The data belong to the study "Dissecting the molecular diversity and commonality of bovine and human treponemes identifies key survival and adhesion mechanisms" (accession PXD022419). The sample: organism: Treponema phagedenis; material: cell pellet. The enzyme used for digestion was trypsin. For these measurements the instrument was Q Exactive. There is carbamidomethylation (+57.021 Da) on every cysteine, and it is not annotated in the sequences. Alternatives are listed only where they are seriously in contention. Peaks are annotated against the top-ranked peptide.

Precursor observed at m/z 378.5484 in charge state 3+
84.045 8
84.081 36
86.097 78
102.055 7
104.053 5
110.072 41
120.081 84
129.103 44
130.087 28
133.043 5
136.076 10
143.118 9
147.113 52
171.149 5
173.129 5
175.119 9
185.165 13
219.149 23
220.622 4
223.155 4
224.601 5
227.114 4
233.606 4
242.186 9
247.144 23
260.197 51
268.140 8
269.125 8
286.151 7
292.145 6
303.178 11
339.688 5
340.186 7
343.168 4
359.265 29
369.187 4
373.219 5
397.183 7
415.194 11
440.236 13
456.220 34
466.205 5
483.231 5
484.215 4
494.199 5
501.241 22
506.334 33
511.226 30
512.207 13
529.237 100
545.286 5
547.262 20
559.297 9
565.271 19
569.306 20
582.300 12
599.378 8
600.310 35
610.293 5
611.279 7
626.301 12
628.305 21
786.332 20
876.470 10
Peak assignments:
imm E-18: 84.045
imm K-17: 84.081
imm L/I: 86.097
a(1): 102.055
imm F: 120.081
y(1)-18: 129.103
y(1)-17: 130.087
y(1): 147.113
int. VF-28: 219.149
y(2)-18: 242.186
int. VF: 247.144
y(2): 260.197
b(2)-18: 268.140
b(2)-17: 269.125
b(2): 286.151
y(3): 359.265
b(3)-18: 397.183
b(3): 415.194
a(4): 501.241
y(4): 506.334
b(4)-18: 511.226
b(4)-17: 512.207
b(4): 529.237
a(5): 600.310
b(5)-18: 610.293
b(5)-17: 611.279
b(5): 628.305
Top candidate: ERENVFVLK
Confidence: almost certain
Formula: C51H84N14O15
Calculated mass: 1132.6241 Da
Precursor mass error: -0.6 ppm
Share of listed intensity explained: 68%
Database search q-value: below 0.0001
Probably mixed in: LSRPDIHLGLCGEHGAR, 5+, precursor 378.40. Ions: y(1) 175.119, y(3) 303.178, y(4) 440.236, b(5) 569.306, y(6) 626.301, y(7) 786.332